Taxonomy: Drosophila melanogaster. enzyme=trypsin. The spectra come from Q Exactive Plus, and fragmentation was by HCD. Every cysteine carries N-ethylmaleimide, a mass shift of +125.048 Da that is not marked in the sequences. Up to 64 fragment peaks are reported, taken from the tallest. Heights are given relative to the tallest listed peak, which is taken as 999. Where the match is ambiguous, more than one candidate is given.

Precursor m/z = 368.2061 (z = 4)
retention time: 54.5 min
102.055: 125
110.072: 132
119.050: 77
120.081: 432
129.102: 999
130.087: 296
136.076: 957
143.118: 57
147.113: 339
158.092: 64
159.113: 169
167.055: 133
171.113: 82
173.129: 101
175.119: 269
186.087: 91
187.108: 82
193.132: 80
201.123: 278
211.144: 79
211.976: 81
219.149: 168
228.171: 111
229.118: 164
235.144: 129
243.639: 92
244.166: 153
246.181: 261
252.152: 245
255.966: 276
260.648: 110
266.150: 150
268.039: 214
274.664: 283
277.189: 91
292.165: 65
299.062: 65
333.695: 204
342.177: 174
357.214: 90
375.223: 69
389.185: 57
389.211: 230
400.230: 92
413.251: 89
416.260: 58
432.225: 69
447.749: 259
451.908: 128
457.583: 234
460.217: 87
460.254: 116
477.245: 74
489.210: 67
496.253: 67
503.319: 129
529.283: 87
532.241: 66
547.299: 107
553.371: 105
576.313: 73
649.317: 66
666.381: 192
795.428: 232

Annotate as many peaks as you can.
y1 = 147.113, y2 = 246.181, y3 = 375.223, y4 = 503.319, y5 = 666.381, y5++ = 333.695, y6 = 795.428, y7++ = 447.749, y8++ = 529.283, y11+++ = 457.583, b2 = 228.171, b4 = 413.251, b5 = 576.313, y1-H2O = 129.102, y1-NH3 = 130.087, y3-H2O = 357.214, y6-H2O++ = 389.211, b2-NH3 = 211.144, int(KNAY) = 477.245, immonium E = 102.055, immonium Y = 136.076

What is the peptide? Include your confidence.
VKNAYVEYKEVK (99%)

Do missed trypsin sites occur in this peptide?
2, C-terminal to K2 and K9.

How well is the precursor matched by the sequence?
The deviation from the calculated m/z of 368.2054 is +1.8 ppm.